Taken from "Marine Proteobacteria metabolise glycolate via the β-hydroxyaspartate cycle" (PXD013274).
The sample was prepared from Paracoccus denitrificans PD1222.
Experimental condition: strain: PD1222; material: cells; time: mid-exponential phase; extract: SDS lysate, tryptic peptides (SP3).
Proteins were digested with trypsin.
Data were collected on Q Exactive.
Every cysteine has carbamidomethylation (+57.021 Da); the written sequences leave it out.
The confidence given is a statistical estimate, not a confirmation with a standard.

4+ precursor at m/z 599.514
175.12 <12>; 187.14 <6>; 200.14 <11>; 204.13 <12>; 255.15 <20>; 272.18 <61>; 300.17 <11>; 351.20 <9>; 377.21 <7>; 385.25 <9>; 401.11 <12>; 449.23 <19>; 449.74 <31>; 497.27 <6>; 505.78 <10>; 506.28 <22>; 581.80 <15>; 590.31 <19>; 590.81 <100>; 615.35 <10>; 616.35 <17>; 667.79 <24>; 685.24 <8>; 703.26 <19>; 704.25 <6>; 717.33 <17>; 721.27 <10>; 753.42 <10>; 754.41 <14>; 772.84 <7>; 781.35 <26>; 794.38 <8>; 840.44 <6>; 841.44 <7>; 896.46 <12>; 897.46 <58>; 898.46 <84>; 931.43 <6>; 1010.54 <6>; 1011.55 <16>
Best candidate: QECMATIGAVSNSDHSNQNFGK
Probability: 0.90
Modifications: only the fixed ones
Elemental formula: C96H151N31O37S2
Bond coverage: 8 of 21
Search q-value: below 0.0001
From protein: Large ribosomal subunit protein uL2 (rplB, A1B030)
Neutral mass: 2394.027 Da
Order not shown by the fragments: Q1-T6, G8-A9, S11-D14, S16-N19, G21-K22
Annotation: 204.13: y(2) +GK, 351.20: y(3) +F, 794.38: y(7), 931.43: y(8) +H, 667.79: y(12)++, 717.33: y(13)++ +V, 781.35: y(15)++ +GA, 721.27: b(6), 772.84: y(15)-NH3++, 401.11: b(3)-NH3, 703.26: b(6)-H2O, 704.25: b(6)-NH3